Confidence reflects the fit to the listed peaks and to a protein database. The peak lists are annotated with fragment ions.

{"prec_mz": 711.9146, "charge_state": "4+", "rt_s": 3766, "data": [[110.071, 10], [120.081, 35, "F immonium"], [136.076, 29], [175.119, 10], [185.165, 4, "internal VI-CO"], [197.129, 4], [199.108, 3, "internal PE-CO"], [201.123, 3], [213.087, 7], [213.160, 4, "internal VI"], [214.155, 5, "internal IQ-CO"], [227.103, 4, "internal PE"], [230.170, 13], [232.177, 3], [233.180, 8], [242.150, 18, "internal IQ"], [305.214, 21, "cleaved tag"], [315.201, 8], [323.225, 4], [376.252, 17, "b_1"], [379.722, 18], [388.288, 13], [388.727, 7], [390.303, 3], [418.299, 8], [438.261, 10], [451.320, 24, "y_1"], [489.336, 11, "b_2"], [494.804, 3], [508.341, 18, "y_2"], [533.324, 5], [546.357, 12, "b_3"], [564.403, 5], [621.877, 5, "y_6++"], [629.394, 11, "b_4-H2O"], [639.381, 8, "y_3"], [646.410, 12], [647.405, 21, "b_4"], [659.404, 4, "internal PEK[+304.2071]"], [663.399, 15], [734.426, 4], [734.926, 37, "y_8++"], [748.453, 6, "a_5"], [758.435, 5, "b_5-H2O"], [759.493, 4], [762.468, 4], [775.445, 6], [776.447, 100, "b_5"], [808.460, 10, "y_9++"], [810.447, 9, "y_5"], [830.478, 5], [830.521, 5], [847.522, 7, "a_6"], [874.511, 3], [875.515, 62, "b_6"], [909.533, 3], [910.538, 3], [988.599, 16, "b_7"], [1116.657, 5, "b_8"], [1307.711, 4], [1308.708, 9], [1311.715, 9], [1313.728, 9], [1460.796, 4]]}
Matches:
#1 [+304.2071]-ALGTEVIQLFPEK[+304.2071]GNMGK[+304.2071] 0.99
PTMs: a TMTpro tag on the N-terminus, a TMTpro tag on K13 and a TMTpro tag on K18; Formula: C110[13C]21H217N25[15N]6O35S; Error: -3.8 ppm; Explained intensity: 64%; Cleavages seen: 15 of 17; Precursor neutral mass: 2843.629 Da; Residues the ladder does not order: P11-E12, G14-N15

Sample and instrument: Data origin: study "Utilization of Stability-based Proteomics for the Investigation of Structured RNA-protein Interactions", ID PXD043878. In terms of species, the sample is from Homo sapiens. The digesting enzyme was trypsin. The instrument in this experiment was Orbitrap Exploris 480; ions were fragmented by HCD.